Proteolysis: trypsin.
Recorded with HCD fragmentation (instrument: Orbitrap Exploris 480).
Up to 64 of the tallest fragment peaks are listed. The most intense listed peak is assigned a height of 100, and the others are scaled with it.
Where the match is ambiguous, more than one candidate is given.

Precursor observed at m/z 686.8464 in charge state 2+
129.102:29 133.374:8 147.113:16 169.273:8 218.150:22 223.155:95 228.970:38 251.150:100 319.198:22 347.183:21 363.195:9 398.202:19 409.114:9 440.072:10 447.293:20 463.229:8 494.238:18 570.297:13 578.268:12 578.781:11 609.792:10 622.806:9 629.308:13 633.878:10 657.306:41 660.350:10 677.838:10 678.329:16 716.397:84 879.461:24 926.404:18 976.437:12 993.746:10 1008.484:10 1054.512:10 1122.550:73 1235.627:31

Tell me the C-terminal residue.
Lysine, K.

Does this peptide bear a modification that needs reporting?
Modifications to report: none.

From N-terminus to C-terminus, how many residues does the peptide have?
12 residues long.

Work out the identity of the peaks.
ion	m/z
y1-H2O	129.102
y1	147.113
y2	218.150
a2	223.155
b2	251.150
y3	319.198
b3-H2O	347.183
internal-PGDK	398.202
y4	447.293
b4	494.238
b10^2	578.268
a5	629.308
b5	657.306
precursor-H2O^2	677.838
precursor-NH3^2	678.329
y7	716.397
y8	879.461
b8	926.404
y9	1008.484
b9	1054.512
y10	1122.550
y11	1235.627

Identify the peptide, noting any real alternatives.
#1 HLNEYPGDKTAK 99%

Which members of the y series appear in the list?
y1, y2, y3, y4, y7, y8, y9, y10 and y11.

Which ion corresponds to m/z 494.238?
m/z 494.238 is assigned as b4, that is, the first 4 residues (HLNE), charge 1+.

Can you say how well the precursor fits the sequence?
Since the calculated m/z is 686.8464, the error works out to 0.0 ppm.

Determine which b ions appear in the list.
b2, b4, b5, b8, b9 and b10.